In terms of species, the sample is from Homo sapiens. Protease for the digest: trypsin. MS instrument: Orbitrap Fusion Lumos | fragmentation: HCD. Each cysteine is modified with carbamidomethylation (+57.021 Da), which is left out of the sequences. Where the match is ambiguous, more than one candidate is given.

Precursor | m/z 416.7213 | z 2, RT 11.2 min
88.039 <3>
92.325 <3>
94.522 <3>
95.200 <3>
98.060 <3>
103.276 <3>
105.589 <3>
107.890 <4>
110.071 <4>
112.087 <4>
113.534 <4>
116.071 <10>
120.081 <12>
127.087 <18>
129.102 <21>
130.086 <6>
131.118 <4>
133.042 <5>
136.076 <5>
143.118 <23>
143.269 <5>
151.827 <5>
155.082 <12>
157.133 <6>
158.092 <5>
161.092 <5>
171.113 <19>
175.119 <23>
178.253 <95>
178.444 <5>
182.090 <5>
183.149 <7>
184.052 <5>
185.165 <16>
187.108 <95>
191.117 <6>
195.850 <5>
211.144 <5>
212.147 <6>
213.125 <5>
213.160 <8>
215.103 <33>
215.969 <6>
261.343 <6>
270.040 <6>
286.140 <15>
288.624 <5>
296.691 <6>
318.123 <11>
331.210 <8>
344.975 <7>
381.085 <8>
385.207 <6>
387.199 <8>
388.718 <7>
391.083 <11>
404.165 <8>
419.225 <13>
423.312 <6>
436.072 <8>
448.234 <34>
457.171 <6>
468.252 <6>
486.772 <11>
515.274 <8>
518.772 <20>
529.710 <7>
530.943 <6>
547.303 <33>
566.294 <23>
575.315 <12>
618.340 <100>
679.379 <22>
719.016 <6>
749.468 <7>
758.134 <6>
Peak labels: y_1 +R = 175.119 | y_3 +LC = 448.234 | y_4 +V = 547.303 | y_5 +A = 618.340 | b_2 +DV = 215.103 | b_3 +A = 286.140 | b_4 +V = 385.207 | y_1-17 = 158.092 | y_2-17 = 318.123 | a_1 = 88.039 | a_2 = 187.108 | imm R-17 = 112.087 | imm C(cam) = 133.042
Assignment: DVAVLCR (prob. 85%) or other (prob. 15%)
Mods: only the fixed ones | Formula: C34H61N11O11S | Theoretical neutral mass: 831.4273 Da | Intensity explained: 38% | Backbone bonds with an ion: 4 of 6 | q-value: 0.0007 | Source protein: CD5 antigen-like (CD5L, O43866) | Position in protein: 57-63 | Organism: Homo sapiens | Residues the ladder does not order: D1-V2, L5-C6